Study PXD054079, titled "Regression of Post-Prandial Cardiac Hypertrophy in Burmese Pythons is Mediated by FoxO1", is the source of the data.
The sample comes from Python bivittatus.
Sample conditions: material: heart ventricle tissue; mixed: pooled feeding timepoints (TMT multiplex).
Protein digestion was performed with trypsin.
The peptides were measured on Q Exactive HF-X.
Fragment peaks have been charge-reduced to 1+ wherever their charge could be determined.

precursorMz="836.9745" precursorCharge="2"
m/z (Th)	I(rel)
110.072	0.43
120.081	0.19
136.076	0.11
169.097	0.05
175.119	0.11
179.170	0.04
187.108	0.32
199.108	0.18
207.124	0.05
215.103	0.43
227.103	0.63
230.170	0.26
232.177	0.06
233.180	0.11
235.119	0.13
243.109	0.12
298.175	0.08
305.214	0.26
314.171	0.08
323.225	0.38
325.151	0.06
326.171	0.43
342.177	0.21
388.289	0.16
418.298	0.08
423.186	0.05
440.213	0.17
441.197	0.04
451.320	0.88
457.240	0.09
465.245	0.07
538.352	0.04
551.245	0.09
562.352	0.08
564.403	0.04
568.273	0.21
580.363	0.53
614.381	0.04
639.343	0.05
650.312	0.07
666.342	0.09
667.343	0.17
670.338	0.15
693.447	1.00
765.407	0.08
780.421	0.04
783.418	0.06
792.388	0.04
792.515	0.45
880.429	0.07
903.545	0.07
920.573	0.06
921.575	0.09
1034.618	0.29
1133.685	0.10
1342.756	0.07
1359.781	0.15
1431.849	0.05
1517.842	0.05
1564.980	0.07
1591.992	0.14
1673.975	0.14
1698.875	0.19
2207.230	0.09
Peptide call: DVVPEVNQVLEK(tmtpro)
Probability: 0.99
Mods: a TMTpro tag on K12 | Chemical formula: C68[13C]7H126N16[15N]2O24 | Calculated monoisotopic mass: 1671.9368 Da | Error: -1.4 ppm | Matched intensity: 62% | Taxon: Python bivittatus | Neutral mass: 1671.934 Da | Residues the ladder does not order: D1-V2, P4-E5
Fragment matches: 187.108 is a2; 199.108 is internal PE-CO; 215.103 is b2; 227.103 is internal PE; 243.109 is internal NQ; 305.214 is cleaved tag; 314.171 is b3; 326.171 is internal VPE; 342.177 is internal VNQ; 440.213 is internal PEVN; 451.320 is y1; 562.352 is y2-H2O; 568.273 is internal PEVNQ; 580.363 is y2; 667.343 is internal PEVNQV; 693.447 is y3; 792.515 is y4; 903.545 is y5-NH3; 920.573 is y5; 1034.618 is y6; 1133.685 is y7; 1342.756 is y9-NH3; 1359.781 is y9